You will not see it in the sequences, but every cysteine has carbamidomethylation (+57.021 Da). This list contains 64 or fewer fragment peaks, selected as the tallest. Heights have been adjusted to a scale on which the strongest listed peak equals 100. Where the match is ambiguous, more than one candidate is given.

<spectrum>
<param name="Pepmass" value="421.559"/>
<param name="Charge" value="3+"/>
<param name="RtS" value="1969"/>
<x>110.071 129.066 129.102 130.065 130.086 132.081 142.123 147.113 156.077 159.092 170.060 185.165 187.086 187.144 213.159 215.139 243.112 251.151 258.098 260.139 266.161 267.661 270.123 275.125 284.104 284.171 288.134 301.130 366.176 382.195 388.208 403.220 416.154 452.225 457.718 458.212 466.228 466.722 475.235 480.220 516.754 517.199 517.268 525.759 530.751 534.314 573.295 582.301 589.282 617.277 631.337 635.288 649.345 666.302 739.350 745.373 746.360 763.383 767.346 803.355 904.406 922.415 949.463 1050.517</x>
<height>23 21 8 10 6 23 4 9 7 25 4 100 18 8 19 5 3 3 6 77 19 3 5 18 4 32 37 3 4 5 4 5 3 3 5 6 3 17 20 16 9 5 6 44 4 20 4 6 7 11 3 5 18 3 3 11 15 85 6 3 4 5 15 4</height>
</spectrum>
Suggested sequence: VITWNDIHHK
Reliability: 99%
Calculated mass: 1261.6568 Da; Matched intensity: 80%; Residues whose order the peaks leave open: I7-H8
Marked peaks:
110.071  imm(H)
129.102  y1-H2O
130.086  y1-NH3
147.113  y1
159.092  imm(W)
185.165  a2
187.144  int. IT-CO
213.159  b2
215.139  int. IT
251.151  int. IH
260.139  int. TW-CO
266.161  y2-H2O
267.661  y4 2+
270.123  int. TW-H2O
275.125  int. HH
284.171  y2
288.134  int. TW
301.130  int. WN
366.176  int. DIH
382.195  y6 2+
388.208  int. IHH
403.220  y3-H2O
416.154  int. WND
466.228  y7-H2O 2+
466.722  y7-NH3 2+
475.235  y7 2+
480.220  int. NDIH
516.754  y8-H2O 2+
525.759  y8 2+
534.314  y4
573.295  y9-H2O 2+
582.301  y9 2+
631.337  y5-H2O
649.345  y5
745.373  y6-H2O
746.360  y6-NH3
763.383  y6
949.463  y7
1050.517  y8

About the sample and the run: The material is from Homo sapiens. Fragmentation: HCD.